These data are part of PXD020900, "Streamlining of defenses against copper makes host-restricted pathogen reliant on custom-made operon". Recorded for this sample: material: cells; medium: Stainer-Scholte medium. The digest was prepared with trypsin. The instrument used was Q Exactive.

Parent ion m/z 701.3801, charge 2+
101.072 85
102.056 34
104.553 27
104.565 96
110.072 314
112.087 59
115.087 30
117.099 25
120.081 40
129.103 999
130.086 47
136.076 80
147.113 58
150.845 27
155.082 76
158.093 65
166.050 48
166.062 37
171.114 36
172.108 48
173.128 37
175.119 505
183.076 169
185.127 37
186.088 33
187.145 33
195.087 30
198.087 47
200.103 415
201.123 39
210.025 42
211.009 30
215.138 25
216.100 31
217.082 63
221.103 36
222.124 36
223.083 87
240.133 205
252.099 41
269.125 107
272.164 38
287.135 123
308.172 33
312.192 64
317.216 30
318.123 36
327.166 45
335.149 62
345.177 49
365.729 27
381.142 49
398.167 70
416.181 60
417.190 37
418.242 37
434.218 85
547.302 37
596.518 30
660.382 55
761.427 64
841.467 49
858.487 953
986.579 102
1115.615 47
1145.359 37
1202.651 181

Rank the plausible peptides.
AQSEKPTLIVC(+57.02)R, probability 0.99

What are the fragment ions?
101.072 = Q immonium; 102.056 = E immonium; 112.087 = R-NH3 immonium; 158.093 = y1-NH3; 172.108 = a2; 175.119 = y1; 183.076 = b2-NH3; 187.145 = int. TL-CO; 198.087 = int. QS-H2O; 200.103 = b2; 215.138 = int. TL; 216.100 = int. QS; 217.082 = int. SE; 269.125 = b3-H2O; 287.135 = b3; 312.192 = int. PTL; 318.123 = y2-NH3; 327.166 = int. SEK-H2O; 335.149 = y2; 345.177 = int. SEK; 398.167 = b4-H2O; 416.181 = b4; 417.190 = y3-NH3; 434.218 = y3; 547.302 = y4; 660.382 = y5; 761.427 = y6; 841.467 = y7-NH3; 858.487 = y7; 986.579 = y8; 1115.615 = y9; 1202.651 = y10

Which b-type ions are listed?
b2, b3 and b4.